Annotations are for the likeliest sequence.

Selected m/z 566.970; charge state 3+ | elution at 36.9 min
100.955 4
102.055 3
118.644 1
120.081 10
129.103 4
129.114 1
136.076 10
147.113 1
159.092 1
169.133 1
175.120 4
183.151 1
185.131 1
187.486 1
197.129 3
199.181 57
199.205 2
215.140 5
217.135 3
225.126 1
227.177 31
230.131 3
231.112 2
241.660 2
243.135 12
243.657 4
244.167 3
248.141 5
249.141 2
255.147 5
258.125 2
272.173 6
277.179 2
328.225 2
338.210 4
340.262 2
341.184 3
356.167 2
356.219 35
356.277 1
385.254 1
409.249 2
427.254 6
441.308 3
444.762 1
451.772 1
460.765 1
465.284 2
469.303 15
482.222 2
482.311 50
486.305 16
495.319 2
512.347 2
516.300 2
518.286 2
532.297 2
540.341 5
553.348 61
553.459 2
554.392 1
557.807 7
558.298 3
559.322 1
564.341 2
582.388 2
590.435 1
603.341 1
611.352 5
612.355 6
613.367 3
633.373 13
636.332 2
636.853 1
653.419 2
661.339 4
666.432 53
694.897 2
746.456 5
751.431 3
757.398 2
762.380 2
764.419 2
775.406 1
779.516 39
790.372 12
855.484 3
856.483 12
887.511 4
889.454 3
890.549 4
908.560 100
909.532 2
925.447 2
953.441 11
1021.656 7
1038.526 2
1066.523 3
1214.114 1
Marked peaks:
| m/z | ion |
|---|---|
| 175.12 | y1 |
| 486.31 | y4 |
| 243.66 | y4²⁺ |
| 633.37 | y5 |
| 746.46 | y6 |
| 909.53 | y7 |
| 532.30 | b4 |
| 661.34 | b5 |
| 790.37 | b6 |
| 953.44 | b7 |
| 1066.52 | b8 |
| 129.11 | a1 |
| 762.38 | a6 |
| 925.45 | a7 |
| 1038.53 | a8 |
| 102.06 | imm(E) |
| 120.08 | imm(F) |
| 136.08 | imm(Y) |
Peptide call: REFVEEYIFPTLR
Conf.: fairly confident, 90%
PTMs: none | Elemental formula: C80H119N19O22 | Calculated mass: 1697.8777 Da | Intensity explained: 14% | Backbone bonds with an ion: 7 of 12 | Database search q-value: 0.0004 | From protein: Argininosuccinate synthase (argG, A0A1M6J1U4) | Position in protein: 64-76 | Neutral mass: 1697.888 Da | Order not fixed by the main ion series: R1-V4, P10-L12

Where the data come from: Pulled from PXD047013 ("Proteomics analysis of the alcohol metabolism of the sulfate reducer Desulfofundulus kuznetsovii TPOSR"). The material is from Desulfofundulus sp. TPOSR. Conditions of this sample: strain: TPOSR (DSM 110707); genome: GCF_011393055.1; material: cells; treatment: lactate (20 mM) as electron donor; time: mid-exponential phase. Enzyme: trypsin. The mass spectrometer used was Orbitrap Exploris 480, with HCD as the fragmentation method.